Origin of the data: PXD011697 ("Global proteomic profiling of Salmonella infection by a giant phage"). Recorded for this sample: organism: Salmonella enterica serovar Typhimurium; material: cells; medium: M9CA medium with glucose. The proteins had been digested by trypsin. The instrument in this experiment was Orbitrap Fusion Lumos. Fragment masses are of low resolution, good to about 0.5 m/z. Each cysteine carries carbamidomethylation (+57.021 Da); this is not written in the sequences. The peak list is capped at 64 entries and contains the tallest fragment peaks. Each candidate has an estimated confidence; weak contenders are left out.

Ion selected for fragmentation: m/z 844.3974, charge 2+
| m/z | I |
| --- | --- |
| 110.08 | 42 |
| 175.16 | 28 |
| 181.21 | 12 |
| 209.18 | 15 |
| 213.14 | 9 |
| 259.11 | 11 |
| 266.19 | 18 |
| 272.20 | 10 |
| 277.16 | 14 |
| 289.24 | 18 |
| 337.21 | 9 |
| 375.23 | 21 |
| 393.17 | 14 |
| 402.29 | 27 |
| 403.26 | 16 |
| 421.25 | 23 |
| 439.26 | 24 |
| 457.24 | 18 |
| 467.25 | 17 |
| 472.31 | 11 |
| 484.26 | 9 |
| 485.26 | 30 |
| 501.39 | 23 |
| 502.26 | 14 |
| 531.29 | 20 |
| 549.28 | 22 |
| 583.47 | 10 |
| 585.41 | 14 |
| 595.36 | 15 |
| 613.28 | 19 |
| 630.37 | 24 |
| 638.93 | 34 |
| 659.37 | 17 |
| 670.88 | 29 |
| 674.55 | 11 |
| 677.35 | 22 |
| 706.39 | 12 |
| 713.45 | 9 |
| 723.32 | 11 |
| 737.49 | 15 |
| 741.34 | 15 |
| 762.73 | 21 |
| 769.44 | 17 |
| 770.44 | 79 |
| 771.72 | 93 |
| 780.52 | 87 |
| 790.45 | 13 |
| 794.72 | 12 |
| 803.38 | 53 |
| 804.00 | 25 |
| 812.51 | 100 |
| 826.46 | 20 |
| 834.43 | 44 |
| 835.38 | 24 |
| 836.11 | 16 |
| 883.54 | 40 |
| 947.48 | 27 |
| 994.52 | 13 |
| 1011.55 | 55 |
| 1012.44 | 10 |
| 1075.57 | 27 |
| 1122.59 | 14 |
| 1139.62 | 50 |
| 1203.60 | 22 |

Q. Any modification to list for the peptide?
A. Yes, it bears oxidation on M2 and oxidation on M9.

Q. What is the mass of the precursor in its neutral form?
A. A neutral mass of 1686.780 Da follows from (m/z − 1.00728) × 2.

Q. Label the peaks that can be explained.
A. 175.16 (y1), 289.24 (y2), 402.29 (y3), 501.39 (y4), 630.37 (y5), 834.43 (y7), 947.48 (y8), 1075.57 (y9), 1203.60 (y10), 670.88 (y11++), 706.39 (y12++), 277.16 (b2), 485.26 (b4), 613.28 (b5), 741.34 (b6), 272.20 (y2-NH3), 484.26 (y4-NH3), 259.11 (b2-H2O), 467.25 (b4-H2O), 723.32 (b6-H2O), 457.24 (a4), 110.08 (Imm-H)

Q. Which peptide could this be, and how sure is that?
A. EM(+15.99)AHQQIGM(+15.99)EVLNR
Match confidence: 99%

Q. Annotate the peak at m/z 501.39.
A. The ion y4 accounts for m/z 501.39: the last 4 residues (VLNR), charge 1+.